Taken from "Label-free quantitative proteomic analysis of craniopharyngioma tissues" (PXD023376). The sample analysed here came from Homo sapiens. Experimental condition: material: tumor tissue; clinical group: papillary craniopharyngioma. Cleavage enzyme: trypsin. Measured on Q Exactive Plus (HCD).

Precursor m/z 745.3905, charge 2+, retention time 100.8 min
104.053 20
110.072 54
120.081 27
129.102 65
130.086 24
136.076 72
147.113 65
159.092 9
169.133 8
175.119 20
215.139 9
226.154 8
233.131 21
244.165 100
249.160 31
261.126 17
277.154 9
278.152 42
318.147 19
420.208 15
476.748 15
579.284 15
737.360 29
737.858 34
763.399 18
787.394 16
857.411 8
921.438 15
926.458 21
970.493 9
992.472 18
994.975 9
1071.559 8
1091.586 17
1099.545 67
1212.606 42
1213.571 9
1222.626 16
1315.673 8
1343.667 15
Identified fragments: 147.113 [y1] | 278.152 [y2] | 857.411 [b7] | 970.493 [b8] | 1099.545 [b9] | 1212.606 [b10] | 1343.667 [b11] | 129.102 [y1-18] | 130.086 [y1-17] | 261.126 [y2-17] | 1315.673 [y11-18] | 420.208 [b7-18^2] | 476.748 [b8-18^2] | 104.053 [immonium M]
Best candidate: RMPELETLEIMK, 90%
PTMs: none; Theoretical neutral mass: 1488.7680 Da; Precursor mass error: -1.1 ppm; Share of listed intensity explained: 40%; Bond coverage: 5 of 11; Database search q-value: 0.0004; Residues whose order the peaks leave open: R1-T7